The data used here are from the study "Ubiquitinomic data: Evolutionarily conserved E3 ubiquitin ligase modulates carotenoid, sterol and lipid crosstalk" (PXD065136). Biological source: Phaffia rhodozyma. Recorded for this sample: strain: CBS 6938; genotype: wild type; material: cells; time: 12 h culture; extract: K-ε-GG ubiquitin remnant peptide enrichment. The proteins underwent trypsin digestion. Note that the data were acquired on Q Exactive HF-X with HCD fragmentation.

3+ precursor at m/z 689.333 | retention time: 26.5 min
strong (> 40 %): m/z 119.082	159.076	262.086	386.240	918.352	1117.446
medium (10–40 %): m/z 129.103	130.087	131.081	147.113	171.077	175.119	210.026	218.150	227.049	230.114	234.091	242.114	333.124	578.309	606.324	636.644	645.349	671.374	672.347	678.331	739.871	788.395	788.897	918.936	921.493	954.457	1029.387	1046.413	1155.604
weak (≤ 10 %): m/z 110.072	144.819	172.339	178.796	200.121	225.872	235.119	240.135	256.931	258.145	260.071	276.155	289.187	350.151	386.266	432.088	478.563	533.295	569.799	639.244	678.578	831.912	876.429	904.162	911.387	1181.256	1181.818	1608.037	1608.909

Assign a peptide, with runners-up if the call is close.
SAASSSPHGEPHSSTIGSIEK [99%]

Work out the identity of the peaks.
* 147.113 = y1+
* 276.155 = y2+
* 533.295 = y5+
* 921.493 = y9+
* 1155.604 = y11+
* 578.309 = y11++
* 739.871 = y14++
* 788.395 = y15++
* 831.912 = y16++
* 918.936 = y18++
* 954.457 = y19++
* 636.644 = y19+++
* 159.076 = b2+
* 230.114 = b3+
* 911.387 = b10+
* 129.103 = y1-H2O+
* 130.087 = y1-NH3+
* 258.145 = y2-H2O+
* 569.799 = y11-NH3++
* 131.081 = a2+
* 110.072 = H immonium
* 788.897 = y15++ iso1